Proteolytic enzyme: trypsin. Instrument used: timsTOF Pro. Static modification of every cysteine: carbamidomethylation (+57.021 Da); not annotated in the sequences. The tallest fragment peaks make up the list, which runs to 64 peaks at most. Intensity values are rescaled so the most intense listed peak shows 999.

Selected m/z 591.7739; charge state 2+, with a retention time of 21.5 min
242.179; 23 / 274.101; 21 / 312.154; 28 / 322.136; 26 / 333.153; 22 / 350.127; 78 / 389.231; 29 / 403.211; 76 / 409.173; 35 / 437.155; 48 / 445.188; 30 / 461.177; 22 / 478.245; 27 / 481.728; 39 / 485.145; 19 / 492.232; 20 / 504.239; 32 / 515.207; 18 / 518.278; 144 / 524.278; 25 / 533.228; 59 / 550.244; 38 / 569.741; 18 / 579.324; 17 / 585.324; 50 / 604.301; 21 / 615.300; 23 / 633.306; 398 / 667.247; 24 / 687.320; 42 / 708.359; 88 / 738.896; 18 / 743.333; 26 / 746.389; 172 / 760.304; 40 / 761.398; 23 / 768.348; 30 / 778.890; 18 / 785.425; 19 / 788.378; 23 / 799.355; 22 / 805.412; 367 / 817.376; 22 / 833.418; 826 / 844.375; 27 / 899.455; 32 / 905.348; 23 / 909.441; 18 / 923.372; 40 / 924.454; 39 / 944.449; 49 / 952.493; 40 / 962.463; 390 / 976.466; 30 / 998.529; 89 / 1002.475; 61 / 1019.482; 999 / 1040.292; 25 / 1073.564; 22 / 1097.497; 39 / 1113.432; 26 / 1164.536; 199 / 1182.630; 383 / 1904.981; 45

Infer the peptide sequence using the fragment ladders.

The neutral mass calculated from the precursor m/z 591.7739 and charge 2+ is 1181.533 Da.

Starting from water plus a proton (19.018), the y series reads from the C-terminus:
y(n) 389.231: +370.213 = an unassigned stretch
y(n) 518.278: +129.047 = E
y(n) 633.306: +115.028 = D
y(n) 746.389: +113.083 = L/I
y(n) 833.418: +87.029 = S
y(n) 962.463: +129.045 = E
y(n) 1019.482: +57.019 = G
Remainder from the last y ion to MH+: 163.06 = Y

b series | from N-terminus | start H+ (1.007):
b(n) 350.127: +349.120 = an unassigned stretch
b(n) 550.244: +200.117 = a gap that could be L/I + S, or T + V

So far the sequence reads YGESLDE<370.213>, with masses in place of the unread parts. Leu and Ile weigh the same, so both are written L.

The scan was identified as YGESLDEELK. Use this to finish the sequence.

370.213 Da is ELK, whose residues add up to 370.222.
Whole peptide: calculated 1181.545 Da, measured 1181.533.

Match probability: 0.99
Peak assignments: 389.231 = y3+; 518.278 = y4+; 633.306 = y5+; 746.389 = y6+; 833.418 = y7+; 962.463 = y8+; 481.728 = y8++; 1019.482 = y9+; 350.127 = b3+; 550.244 = b5+; 615.300 = y5-H2O+; 944.449 = y8-H2O+; 905.348 = b8-H2O+; 322.136 = a3+; 274.101 = internal GES; 445.188 = internal ESLD